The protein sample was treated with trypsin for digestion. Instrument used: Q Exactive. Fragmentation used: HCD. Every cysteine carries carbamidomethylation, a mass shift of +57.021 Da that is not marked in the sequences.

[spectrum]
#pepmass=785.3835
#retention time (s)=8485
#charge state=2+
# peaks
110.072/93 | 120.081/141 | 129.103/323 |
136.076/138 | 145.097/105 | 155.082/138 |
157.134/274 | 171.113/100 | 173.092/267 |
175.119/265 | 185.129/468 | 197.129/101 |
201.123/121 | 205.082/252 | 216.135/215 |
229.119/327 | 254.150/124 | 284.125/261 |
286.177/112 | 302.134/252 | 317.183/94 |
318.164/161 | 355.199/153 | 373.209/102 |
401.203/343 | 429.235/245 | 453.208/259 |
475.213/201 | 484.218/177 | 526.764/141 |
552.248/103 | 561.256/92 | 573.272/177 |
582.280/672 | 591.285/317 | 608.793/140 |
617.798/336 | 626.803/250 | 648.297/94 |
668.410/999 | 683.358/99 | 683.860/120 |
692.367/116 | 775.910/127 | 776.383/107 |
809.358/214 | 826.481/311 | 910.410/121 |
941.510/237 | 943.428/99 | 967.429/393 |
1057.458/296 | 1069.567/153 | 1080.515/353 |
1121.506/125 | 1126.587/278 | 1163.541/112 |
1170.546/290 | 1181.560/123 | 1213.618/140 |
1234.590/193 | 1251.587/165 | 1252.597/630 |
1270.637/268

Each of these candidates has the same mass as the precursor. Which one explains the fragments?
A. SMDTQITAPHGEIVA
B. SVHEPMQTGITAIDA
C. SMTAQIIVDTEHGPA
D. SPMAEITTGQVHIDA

B, peptide SVHEPMQTGITAIDA.

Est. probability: 99%
Peak labels:
ion	m/z
immonium H	110.072
y2	205.082
ITA internal	286.177
y3	318.164
TGIT internal	373.209
TAID internal	401.203
b4	453.208
b9-H2O++	475.213
b9++	484.218
b11-H2O++	582.280
b11++	591.285
b12-H2O++	617.798
b12++	626.803
p-H2O++	776.383
b7	809.358
b8	910.410
b9	967.429
b10	1080.515
b11-H2O	1163.541
b11	1181.560
b12-H2O	1234.590
b12	1252.597